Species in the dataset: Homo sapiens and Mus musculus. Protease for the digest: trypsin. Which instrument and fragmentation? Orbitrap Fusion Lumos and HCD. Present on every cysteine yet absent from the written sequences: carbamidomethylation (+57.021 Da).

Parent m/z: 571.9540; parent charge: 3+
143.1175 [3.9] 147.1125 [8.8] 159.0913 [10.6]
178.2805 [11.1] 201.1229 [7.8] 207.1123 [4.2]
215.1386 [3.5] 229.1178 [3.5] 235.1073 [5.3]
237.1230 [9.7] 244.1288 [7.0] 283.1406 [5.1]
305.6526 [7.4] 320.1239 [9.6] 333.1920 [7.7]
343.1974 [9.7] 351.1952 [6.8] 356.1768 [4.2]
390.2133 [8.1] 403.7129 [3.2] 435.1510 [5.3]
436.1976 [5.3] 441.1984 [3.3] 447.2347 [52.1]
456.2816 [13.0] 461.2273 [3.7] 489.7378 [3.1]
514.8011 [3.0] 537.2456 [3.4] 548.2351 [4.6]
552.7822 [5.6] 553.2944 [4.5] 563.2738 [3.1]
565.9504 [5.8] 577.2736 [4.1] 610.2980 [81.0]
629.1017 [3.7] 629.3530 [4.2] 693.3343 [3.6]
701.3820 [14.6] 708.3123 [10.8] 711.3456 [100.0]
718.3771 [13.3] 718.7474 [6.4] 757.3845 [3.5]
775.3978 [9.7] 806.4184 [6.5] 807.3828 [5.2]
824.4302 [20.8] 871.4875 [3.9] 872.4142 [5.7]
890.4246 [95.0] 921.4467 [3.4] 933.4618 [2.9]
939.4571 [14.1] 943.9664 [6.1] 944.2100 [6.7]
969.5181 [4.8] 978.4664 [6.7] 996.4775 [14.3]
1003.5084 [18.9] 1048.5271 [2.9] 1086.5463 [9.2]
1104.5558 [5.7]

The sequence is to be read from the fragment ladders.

The 3+ precursor ion, m/z 571.9540, has neutral mass 1712.840 Da.

We read the y series from the C-terminus, starting from water plus a proton (19.018):
y1 147.1125: +128.0947 = K
y2 333.1920: +186.0795 = W
y3 390.2133: +57.0213 = G
y4 447.2347: +57.0214 = G
y5 610.2980: +163.0633 = Y
y6 711.3456: +101.0476 = T
y7 824.4302: +113.0846 = L/I
y8 939.4571: +115.0269 = D
y9 996.4775: +57.0204 = G
From the final y ion to the whole peptide (MH+): 717.37 = a gap that this step does not resolve

In the b series, reading runs from the N-terminus and begins at a proton (1.007):
b2 244.1288: +243.1215 = a gap that could be D + K, or R + S
b3 343.1974: +99.0686 = V
b4 456.2816: +113.0842 = L/I
b6 718.3771: +262.0955 = a gap that could be D + F, or M + M
b7 775.3978: +57.0207 = G
b8 890.4246: +115.0268 = D
b9 1003.5084: +113.0838 = L/I
b10 1104.5558: +101.0474 = T

Combined: {243.1215}VL{262.0955}GDLTYGGWK. These steps give only the mass of each gap. I and L are not distinguished.

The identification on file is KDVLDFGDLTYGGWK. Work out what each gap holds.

KD weighs 243.122, for the gap of 243.1215.
DF weighs 262.095, for the gap of 262.0955.
Calculated mass 1712.841 Da; observed 1712.840 Da.

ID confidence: confident, 99%
Interpreted peaks: 711.3456 is y6, 890.4246 is b8, 610.2980 is y5, 447.2347 is y4, 824.4302 is y7, 1003.5084 is b9, 996.4775 is y9, 939.4571 is y8, 718.3771 is b6, 456.2816 is b4, 159.0913 is W immonium, 775.3978 is b7, 343.1974 is b3, 320.1239 is int. DFG, 1086.5463 is b10-H2O, 147.1125 is y1, 390.2133 is y3, 201.1229 is int. LD-CO, 333.1920 is y2, 305.6526 is y5²⁺, 244.1288 is b2, 978.4664 is y9-H2O, 806.4184 is y7-H2O, 565.9504 is precursor-H2O³⁺, 872.4142 is b8-H2O, 1104.5558 is b10, 552.7822 is b10²⁺, 435.1510 is int. DFGD, 553.2944 is b5-H2O, 356.1768 is y6²⁺, 461.2273 is y8-H2O²⁺, 693.3343 is y6-H2O, 757.3845 is b7-H2O, 215.1386 is int. LT, 229.1178 is int. LD, 921.4467 is y8-H2O, 403.7129 is y7-H2O²⁺, 563.2738 is y10-H2O²⁺, 489.7378 is y9-H2O²⁺